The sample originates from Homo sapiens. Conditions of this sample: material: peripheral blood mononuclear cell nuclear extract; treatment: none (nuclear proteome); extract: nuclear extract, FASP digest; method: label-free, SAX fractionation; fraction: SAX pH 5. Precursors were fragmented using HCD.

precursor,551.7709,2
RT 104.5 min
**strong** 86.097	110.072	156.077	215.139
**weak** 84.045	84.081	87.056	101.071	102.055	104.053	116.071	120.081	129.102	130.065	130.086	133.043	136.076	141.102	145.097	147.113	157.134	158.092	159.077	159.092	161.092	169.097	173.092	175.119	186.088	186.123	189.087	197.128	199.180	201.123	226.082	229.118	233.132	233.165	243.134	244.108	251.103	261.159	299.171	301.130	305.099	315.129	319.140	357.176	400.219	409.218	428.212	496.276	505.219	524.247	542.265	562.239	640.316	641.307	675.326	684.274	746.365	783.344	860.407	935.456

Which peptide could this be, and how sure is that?
LENAIGWYH [99%]

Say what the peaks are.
{"Imm-E-H2O": 84.05, "Imm-L/I": 86.10, "Imm-N": 87.06, "Imm-E": 102.06, "Imm-H": 110.07, "Imm-Y": 136.08, "y1": 156.08, "int(NA-CO)": 158.09, "Imm-W": 159.09, "int(NA)": 186.09, "a2": 215.14, "b2": 243.13, "int(GW)": 244.11, "int(NAI)": 299.17, "y2-H2O": 301.13, "int(ENA)": 315.13, "y2": 319.14, "b3": 357.18, "a4": 400.22, "b4": 428.21, "y3": 505.22, "y4": 562.24, "y5": 675.33, "y6": 746.37, "y7": 860.41}